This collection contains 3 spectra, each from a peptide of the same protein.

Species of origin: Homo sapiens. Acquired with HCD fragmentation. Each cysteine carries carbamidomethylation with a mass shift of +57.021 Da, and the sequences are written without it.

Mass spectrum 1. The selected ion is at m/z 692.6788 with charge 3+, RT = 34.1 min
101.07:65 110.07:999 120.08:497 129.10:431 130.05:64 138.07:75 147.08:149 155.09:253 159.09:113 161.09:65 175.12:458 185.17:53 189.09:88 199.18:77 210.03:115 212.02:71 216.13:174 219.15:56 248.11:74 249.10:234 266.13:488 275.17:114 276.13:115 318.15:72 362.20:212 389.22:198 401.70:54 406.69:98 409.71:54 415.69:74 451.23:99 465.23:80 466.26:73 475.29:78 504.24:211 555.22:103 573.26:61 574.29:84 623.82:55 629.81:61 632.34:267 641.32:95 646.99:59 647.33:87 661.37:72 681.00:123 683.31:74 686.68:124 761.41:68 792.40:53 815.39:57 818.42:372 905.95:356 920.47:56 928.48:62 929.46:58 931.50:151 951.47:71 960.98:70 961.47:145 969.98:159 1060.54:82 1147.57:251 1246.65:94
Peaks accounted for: 175.12 = y1 | 389.22 = y3 | 504.24 = y4 | 632.34 = y5 | 818.42 = y6 | 409.71 = y6++ | 931.50 = y7 | 466.26 = y7++ | 1060.54 = y8 | 1147.57 = y9 | 574.29 = y9++ | 1246.65 = y10 | 623.82 = y10++ | 761.41 = y12++ | 905.95 = y15++ | 969.98 = y16++ | 646.99 = y16+++ | 266.13 = b2 | 555.22 = b5 | 683.31 = b6 | 415.69 = b7++ | 929.46 = b8 | 465.23 = b8++ | 573.26 = b10++ | 629.81 = b11++ | 960.98 = y16-H2O++ | 961.47 = y16-NH3++ | 248.11 = b2-H2O | 249.10 = b2-NH3 | 406.69 = b7-H2O++ | 686.68 = parent-H2O+++ | 101.07 = immonium Q | 110.07 = immonium H | 120.08 = immonium F | 159.09 = immonium W | 647.33 = y16+++ iso1
Plausible peptides:
1) HQSSDKFVSELWKDVDR (near certain)

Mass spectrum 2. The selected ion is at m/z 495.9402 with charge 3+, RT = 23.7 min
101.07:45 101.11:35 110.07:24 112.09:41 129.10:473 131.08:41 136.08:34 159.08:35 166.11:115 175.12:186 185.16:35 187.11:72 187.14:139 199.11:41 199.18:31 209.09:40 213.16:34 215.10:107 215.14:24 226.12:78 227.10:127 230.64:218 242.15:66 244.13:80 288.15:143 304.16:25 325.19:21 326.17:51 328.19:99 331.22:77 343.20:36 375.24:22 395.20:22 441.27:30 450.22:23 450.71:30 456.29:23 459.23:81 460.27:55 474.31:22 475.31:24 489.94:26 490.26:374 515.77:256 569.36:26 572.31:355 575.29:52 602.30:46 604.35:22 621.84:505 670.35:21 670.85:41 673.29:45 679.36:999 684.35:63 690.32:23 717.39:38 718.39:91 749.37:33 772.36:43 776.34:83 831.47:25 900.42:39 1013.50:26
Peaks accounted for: 175.12 = y1 | 331.22 = y2 | 166.11 = y2++ | 460.27 = y3 | 230.64 = y3++ | 575.29 = y4 | 288.15 = y4++ | 690.32 = y5 | 395.20 = y6++ | 459.23 = y7++ | 515.77 = y8++ | 572.31 = y9++ | 621.84 = y10++ | 679.36 = y11++ | 244.13 = b2 | 343.20 = b3 | 673.29 = y5-NH3 | 772.36 = y6-NH3 | 900.42 = y7-NH3 | 450.22 = y7-H2O++ | 450.71 = y7-NH3++ | 1013.50 = y8-NH3 | 670.35 = y11-H2O++ | 670.85 = y11-NH3++ | 226.12 = b2-H2O | 227.10 = b2-NH3 | 325.19 = b3-H2O | 326.17 = b3-NH3 | 101.11 = a1 | 489.94 = parent-H2O+++ | 490.26 = parent-NH3+++ | 185.16 = internal VL-CO | 187.11 = internal DV-CO | 213.16 = internal VL | 215.10 = internal DV | 242.15 = internal LQ | 328.19 = internal DVL | 441.27 = internal DVLL | 101.07 = immonium Q | 112.09 = immonium R-NH3
Plausible peptides:
1) KDVLLQVDDERR (near certain)

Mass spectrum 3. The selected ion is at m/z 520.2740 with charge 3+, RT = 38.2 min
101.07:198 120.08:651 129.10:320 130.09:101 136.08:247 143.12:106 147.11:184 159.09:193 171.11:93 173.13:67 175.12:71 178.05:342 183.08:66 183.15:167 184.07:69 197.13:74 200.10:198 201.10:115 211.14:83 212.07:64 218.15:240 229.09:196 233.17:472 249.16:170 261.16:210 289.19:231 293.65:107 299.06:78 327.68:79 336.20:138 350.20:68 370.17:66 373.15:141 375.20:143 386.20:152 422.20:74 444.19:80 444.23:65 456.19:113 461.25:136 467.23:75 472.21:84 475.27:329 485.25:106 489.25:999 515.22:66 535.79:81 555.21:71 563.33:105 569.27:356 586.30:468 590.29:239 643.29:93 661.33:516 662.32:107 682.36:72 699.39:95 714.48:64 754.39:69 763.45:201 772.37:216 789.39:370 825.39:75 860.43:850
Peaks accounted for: 147.11 = y1 | 218.15 = y2 | 289.19 = y3 | 475.27 = y4 | 590.29 = y5 | 661.33 = y6 | 789.39 = y7 | 860.43 = y8 | 535.79 = y10++ | 261.16 = b2 | 375.20 = b3 | 489.25 = b4 | 586.30 = b5 | 699.39 = b6 | 129.10 = y1-H2O | 130.09 = y1-NH3 | 772.37 = y7-NH3 | 386.20 = y7-H2O++ | 422.20 = y8-NH3++ | 569.27 = b5-NH3 | 682.36 = b6-NH3 | 233.17 = a2 | 461.25 = a4 | 183.15 = internal PL-CO | 200.10 = internal AQ | 201.10 = internal NN-CO | 211.14 = internal PL | 229.09 = internal NN | 373.15 = internal ADW | 444.19 = internal ADWA | 101.07 = immonium Q | 120.08 = immonium F | 159.09 = immonium W
Plausible peptides:
1) FINNPLAQADWAAK (near certain)

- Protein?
  Myosin-9 (MYH9, P35579).